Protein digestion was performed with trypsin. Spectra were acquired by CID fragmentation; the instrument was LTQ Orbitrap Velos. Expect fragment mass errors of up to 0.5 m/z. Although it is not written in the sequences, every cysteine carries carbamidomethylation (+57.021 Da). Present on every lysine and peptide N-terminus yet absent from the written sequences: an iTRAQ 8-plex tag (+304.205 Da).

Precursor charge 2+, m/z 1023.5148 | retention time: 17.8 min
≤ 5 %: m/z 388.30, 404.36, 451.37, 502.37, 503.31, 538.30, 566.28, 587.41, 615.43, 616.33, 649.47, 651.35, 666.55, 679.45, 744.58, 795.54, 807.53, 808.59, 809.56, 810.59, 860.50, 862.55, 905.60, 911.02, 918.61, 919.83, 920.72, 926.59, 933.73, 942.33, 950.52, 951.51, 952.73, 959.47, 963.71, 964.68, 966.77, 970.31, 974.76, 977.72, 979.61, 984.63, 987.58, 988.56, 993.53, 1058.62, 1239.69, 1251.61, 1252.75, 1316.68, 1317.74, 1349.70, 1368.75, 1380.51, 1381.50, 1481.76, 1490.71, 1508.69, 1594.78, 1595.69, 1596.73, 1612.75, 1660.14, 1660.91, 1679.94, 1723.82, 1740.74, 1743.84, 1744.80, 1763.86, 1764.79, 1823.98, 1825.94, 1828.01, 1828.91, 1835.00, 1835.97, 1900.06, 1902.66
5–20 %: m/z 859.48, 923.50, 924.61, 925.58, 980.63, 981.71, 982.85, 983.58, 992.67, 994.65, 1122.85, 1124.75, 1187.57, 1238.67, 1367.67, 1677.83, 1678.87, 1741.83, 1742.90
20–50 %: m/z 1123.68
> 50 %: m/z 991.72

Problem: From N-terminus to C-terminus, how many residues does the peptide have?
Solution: 12 amino acid residues.

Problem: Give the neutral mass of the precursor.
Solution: (m/z − 1.00728) × 2 = 2045.015 Da.

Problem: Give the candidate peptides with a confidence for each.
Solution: M[Oxidation]NIEDAQEEQSK 99%

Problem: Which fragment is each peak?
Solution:
| m/z | ion |
|---|---|
| 451.37 | y_1 |
| 649.47 | y_3-NH3 |
| 651.35 | a_3 |
| 666.55 | y_3 |
| 679.45 | b_3 |
| 795.54 | y_4 |
| 808.59 | b_4 |
| 809.56 | b_4 M+1 |
| 905.60 | b_5-H2O |
| 923.50 | b_5 |
| 994.65 | b_6 |
| 1123.68 | y_7 |
| 1124.75 | y_7 M+1 |
| 1238.67 | y_8 |
| 1239.69 | y_8 M+1 |
| 1251.61 | b_8 |
| 1252.75 | b_8 M+1 |
| 1349.70 | y_9-H2O |
| 1367.67 | y_9 |
| 1368.75 | y_9 M+1 |
| 1380.51 | b_9 |
| 1381.50 | b_9 M+1 |
| 1594.78 | y_11 |
| 1595.69 | b_11 |
| 1596.73 | b_11 M+1 |